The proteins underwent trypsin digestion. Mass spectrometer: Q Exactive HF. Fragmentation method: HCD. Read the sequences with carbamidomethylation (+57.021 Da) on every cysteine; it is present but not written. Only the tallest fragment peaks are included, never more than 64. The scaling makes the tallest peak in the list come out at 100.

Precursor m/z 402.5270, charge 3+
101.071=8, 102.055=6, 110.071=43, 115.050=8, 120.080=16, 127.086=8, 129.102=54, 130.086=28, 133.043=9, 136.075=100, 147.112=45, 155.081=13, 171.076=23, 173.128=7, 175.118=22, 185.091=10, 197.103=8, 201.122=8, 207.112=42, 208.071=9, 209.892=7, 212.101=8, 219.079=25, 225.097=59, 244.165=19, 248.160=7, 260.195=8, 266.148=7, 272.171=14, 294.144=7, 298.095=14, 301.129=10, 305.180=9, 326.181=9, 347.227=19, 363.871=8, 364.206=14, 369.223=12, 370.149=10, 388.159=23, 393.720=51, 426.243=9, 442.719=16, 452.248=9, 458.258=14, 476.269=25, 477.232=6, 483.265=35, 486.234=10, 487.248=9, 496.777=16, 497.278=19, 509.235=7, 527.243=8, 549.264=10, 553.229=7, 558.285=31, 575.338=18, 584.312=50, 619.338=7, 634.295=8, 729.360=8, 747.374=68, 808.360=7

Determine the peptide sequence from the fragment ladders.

Precursor (3+) at m/z 402.5270: neutral mass 1204.559 Da.

The y series is read from the C-terminus and starts from water plus a proton (19.018):
y1 175.118: +156.100 = R
y2 272.171: +97.053 = P
y3 369.223: +97.052 = P
y4 426.243: +57.020 = G
y5 483.265: +57.022 = G
y6 584.312: +101.047 = T
y7 747.374: +163.062 = Y
Delta (MH+ - last y): 458.19 = an unassigned stretch

These singly charged ions give only part of the sequence: (458.19 Da)YTGGPPR.

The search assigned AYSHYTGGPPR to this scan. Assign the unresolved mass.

The gap of 458.19 is AYSH, calculated 458.191.
Total: 1204.563 Da calculated, 1204.559 Da from the precursor.

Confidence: 99%
Interpreted peaks: y1 at 175.12, y2 at 272.17, y3 at 369.22, y4 at 426.24, y5 at 483.27, y6 at 584.31, y7 at 747.37, y8++ at 442.72, y9++ at 486.23, y7-H2O at 729.36, y9-H2O++ at 477.23, a2 at 207.11, a3 at 294.14, GGP internal at 212.10, YSH-H2O internal at 370.15, YSH internal at 388.16, H immonium at 110.07, Y immonium at 136.08